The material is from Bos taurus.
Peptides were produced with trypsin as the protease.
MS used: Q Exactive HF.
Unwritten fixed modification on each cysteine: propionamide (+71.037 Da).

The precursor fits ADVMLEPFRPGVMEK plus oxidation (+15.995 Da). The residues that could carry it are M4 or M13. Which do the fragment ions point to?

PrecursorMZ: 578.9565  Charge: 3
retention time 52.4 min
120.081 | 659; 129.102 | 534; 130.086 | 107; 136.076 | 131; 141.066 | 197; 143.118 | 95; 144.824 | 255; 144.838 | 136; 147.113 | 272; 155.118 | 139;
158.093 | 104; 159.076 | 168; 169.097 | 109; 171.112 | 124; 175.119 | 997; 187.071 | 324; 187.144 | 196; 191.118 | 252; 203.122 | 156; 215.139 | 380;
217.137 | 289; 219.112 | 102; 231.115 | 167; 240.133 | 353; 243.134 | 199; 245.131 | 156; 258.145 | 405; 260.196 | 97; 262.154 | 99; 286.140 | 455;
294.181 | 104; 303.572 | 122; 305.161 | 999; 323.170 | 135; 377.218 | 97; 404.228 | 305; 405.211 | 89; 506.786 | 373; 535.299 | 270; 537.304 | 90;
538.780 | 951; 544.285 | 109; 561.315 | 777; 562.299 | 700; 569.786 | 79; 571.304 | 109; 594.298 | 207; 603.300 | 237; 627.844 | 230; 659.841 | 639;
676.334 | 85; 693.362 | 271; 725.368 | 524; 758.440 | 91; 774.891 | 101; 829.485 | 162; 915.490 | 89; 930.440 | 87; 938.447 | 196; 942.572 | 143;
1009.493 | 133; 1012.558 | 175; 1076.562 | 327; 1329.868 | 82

Site = M13; peptide = ADVMLEPFRPGVM[Oxidation]EK. Evidence: y9(2+) at 538.780, y11(2+) at 659.841 and y9 at 1076.562. Fits M13. Does not fit M4.

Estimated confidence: secure, 99%
Fragment ions:
* 538.780 = y9(2+)
* 120.081 = F immonium
* 659.841 = y11(2+)
* 129.102 = y1-18
* 725.368 = y12(2+)
* 286.140 = b3
* 258.145 = a3
* 506.786 = y9-64(2+)
* 1076.562 = y9
* 187.071 = b2
* 147.113 = y1
* 693.362 = y12-64(2+)
* 603.300 = y10(2+)
* 627.844 = y11-64(2+)
* 594.298 = y10-18(2+)
* 1012.558 = y9-64
* 159.076 = a2
* 571.304 = y10-64(2+)
* 130.086 = y1-17
* 774.891 = y13(2+)
* 676.334 = y6
* 569.786 = b10-18(2+)